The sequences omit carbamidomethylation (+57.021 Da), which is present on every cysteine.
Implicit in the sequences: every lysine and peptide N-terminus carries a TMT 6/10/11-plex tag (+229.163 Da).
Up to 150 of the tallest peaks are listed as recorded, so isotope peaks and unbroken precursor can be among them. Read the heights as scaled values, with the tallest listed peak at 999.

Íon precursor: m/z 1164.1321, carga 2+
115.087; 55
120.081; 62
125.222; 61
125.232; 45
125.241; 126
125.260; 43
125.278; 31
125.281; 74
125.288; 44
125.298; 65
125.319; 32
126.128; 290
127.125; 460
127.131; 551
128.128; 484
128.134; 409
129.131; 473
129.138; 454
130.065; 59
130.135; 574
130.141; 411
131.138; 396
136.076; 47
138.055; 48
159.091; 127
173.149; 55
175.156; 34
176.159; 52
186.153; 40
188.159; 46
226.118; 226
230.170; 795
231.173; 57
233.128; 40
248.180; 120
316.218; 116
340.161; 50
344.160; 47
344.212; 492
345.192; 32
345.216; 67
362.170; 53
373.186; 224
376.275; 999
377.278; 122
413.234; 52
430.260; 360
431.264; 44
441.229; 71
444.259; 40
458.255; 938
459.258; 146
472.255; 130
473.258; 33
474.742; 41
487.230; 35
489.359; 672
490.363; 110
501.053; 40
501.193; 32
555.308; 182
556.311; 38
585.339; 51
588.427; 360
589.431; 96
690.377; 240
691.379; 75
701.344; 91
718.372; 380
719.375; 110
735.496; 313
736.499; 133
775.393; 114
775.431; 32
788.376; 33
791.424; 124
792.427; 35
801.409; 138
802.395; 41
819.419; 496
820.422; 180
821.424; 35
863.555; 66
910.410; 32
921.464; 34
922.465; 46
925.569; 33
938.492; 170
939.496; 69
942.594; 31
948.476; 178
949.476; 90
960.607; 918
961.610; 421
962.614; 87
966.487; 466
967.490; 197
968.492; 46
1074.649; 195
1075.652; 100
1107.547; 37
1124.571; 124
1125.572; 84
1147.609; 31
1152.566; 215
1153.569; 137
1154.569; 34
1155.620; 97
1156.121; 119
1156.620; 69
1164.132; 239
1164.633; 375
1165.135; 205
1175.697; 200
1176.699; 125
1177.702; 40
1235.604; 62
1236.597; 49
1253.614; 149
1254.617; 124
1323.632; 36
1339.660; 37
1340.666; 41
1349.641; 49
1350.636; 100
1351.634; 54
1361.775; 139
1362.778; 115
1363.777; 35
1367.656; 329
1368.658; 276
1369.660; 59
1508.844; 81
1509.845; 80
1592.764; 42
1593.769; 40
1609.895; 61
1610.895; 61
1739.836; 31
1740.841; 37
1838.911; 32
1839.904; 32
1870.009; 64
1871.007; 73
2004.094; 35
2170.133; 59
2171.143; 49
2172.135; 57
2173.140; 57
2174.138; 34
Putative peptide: NNPYTFWTNPQFVIK [0.99]
Modifications: only the fixed ones; Formula: C106[13C]8H165N23[15N]2O27; Monoisotopic mass: 2326.2516 Da; Cleavages seen: 14 of 14; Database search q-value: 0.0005; Species: Gadus morhua; Residues whose order the peaks leave open: none
What each peak is: 376.275 y1, 489.359 y2, 588.427 y3, 735.496 y4, 863.555 y5, 960.607 y6, 1074.649 y7, 1175.697 y8, 1361.775 y9, 1508.844 y10, 1609.895 y11, 1870.009 y13, 344.212 b1, 458.255 b2, 555.308 b3, 718.372 b4, 819.419 b5, 966.487 b6, 1152.566 b7, 1253.614 b8, 1367.656 b9, 1592.764 b11, 1739.836 b12, 1838.911 b13, 441.229 b2-NH3, 701.344 b4-NH3, 801.409 b5-H2O, 802.395 b5-NH3, 948.476 b6-H2O, 1235.604 b8-H2O, 1349.641 b9-H2O, 1350.636 b9-NH3, 316.218 a1, 430.260 a2, 690.377 a4, 791.424 a5, 938.492 a6, 1124.571 a7, 1339.660 a9, 1155.620 prec-NH3++, 1164.132 prec++, 226.118 int(PQ), 340.161 int(NPQ), 344.160 int(PYT-H2O), 362.170 int(PYT), 373.186 int(PQF), 472.255 int(PQFV), 487.230 int(NPQF), 585.339 int(PQFVI), 120.081 imm. F, 136.076 imm. Y, 159.091 imm. W, 230.170 tag ion, 126.128 reporter, 127.125 reporter, 127.131 reporter, 128.128 reporter, 128.134 reporter, 129.131 reporter, 129.138 reporter, 130.135 reporter, 130.141 reporter, 131.138 reporter, 231.173 tag ion isotope, 345.216 b1 isotope, 377.278 y1 isotope, 431.264 a2 isotope, 459.258 b2 isotope, 473.258 int(PQFV) isotope, 490.363 y2 isotope, 556.311 b3 isotope, 589.431 y3 isotope, 691.379 a4 isotope, 719.375 b4 isotope, 736.499 y4 isotope, 792.427 a5 isotope, 820.422 b5 isotope, 821.424 b5 2nd isotope, 939.496 a6 isotope, 949.476 b6-H2O isotope, 961.610 y6 isotope, 962.614 y6 2nd isotope, 967.490 b6 isotope, 968.492 b6 2nd isotope, 1075.652 y7 isotope, 1125.572 a7 isotope, 1153.569 b7 isotope, 1154.569 b7 2nd isotope, 1156.121 prec-NH3++ isotope, 1156.620 prec-NH3++ 2nd isotope, 1164.633 prec++ isotope, 1165.135 prec++ 2nd isotope, 1176.699 y8 isotope, 1177.702 y8 2nd isotope, 1236.597 b8-H2O isotope, 1254.617 b8 isotope, 1340.666 a9 isotope, 1351.634 b9-NH3 isotope, 1362.778 y9 isotope, 1363.777 y9 2nd isotope, 1368.658 b9 isotope, 1369.660 b9 2nd isotope, 1509.845 y10 isotope, 1593.769 b11 isotope, 1610.895 y11 isotope, 1740.841 b12 isotope, 1839.904 b13 isotope, 1871.007 y13 isotope

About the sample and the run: The biological source of the sample is Gadus morhua. Conditions of this sample: material: liver. Protease for the digest: trypsin. Fragment spectra were generated by HCD and measured on Q Exactive.